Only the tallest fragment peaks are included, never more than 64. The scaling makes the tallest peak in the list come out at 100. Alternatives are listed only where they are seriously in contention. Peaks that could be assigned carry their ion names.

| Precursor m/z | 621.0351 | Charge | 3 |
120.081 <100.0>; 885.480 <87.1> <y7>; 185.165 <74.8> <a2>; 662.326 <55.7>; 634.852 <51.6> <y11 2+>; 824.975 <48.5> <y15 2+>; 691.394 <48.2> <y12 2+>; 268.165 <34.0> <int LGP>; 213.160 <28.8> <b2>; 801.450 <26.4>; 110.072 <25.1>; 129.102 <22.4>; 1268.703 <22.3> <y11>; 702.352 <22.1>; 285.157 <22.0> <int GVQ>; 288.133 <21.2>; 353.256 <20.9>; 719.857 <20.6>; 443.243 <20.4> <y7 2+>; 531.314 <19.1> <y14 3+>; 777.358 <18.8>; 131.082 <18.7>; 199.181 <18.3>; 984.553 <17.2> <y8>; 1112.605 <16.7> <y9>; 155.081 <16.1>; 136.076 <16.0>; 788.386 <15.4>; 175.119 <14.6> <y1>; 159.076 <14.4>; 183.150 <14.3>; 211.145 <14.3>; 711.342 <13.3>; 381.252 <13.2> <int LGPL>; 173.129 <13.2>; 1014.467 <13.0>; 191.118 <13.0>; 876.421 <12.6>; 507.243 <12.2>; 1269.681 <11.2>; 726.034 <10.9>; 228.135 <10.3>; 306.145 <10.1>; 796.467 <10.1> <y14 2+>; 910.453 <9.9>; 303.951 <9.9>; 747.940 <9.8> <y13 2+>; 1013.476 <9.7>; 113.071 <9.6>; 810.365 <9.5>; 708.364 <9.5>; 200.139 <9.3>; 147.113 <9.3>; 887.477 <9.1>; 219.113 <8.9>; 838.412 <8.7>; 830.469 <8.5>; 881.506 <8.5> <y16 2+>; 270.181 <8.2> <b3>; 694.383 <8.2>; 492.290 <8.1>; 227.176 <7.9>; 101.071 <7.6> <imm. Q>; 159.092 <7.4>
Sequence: VLGPLIGVQVPQEKVER (near certain, 99%)
Monoisotopic mass: 1860.0833 Da
Precursor mass error: +0.1 ppm
Bond coverage: 10 of 16
From protein: Glutathione S-transferase theta-2 (Gstt2, Q61133)

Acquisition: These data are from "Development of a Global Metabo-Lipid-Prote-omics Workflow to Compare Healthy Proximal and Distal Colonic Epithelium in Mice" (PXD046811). The sample is from Mus musculus. Recorded for this sample: genotype: wild type; health: healthy. Protein cleavage by trypsin. MS/MS on Q Exactive HF-X, fragmentation by HCD.